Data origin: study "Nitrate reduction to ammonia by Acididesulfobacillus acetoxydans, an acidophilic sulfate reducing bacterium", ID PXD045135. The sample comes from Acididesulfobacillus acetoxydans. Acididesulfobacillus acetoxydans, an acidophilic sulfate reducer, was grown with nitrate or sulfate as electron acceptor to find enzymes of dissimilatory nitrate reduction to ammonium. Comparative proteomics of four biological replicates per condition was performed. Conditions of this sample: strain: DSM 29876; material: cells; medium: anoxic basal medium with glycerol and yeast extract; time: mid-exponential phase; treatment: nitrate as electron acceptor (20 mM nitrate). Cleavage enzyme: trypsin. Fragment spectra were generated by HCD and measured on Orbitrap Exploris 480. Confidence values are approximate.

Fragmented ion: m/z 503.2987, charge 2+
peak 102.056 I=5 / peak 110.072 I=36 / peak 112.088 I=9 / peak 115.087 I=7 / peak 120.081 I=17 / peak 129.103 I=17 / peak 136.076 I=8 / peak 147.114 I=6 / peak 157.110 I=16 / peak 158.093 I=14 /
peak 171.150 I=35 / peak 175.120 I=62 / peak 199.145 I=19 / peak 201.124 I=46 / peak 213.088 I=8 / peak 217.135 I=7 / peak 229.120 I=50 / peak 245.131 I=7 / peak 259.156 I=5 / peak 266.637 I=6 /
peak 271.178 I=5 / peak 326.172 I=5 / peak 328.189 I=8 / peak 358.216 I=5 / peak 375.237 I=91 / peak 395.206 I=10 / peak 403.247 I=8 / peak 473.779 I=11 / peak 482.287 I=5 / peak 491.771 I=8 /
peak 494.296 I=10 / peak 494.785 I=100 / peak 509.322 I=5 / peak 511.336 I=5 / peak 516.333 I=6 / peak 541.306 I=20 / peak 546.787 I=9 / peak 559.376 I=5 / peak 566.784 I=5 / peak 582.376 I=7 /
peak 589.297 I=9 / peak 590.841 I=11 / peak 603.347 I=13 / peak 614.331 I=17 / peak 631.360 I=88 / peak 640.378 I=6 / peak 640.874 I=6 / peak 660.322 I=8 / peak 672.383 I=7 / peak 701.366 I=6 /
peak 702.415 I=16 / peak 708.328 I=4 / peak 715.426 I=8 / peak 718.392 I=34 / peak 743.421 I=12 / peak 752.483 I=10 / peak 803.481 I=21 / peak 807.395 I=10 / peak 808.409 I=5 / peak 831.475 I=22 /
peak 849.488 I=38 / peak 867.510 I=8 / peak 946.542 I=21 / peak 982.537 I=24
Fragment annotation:
ion	m/z
y1 +R	175.120
y3 +SL	375.237
y5 +LD	603.347
y6 +V	702.415
y7 +F	849.488
b3 +RFV	403.247
b4 +L	516.333
b5 +D	631.360
b6 +S	718.392
b7 +L	831.475
y1-H2O	157.110
y1-NH3	158.093
y2-NH3	271.178
b5-NH3	614.331
b6-NH3	701.366
a7	803.481
precursor-H2O++	494.296
precursor-NH3++	494.785
internal SL	201.124
imm. R-NH3	112.088
imm. F	120.081
Rank 1: RFVLDSLR (almost certain)
Modifications: none
Calculated mass: 1004.5767 Da
Error: +6.1 ppm
Explained intensity: 58%
Cleavages seen: 7 of 7
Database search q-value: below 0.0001
Source protein: Methyltransferase domain protein (DEACI_2052, A0A8S0XD67)
Residues: 237-244
Species: Acididesulfobacillus acetoxydans
Residues the ladder does not order: none
Probable second peptide in the scan: VEVVVDDGIAHVKK, charge 3, m/z 503.29; its peaks: y1 147.114, b2 229.120, b3 328.189, y4 511.336, y5 582.376, y7 752.483, y8 867.510, y9 982.537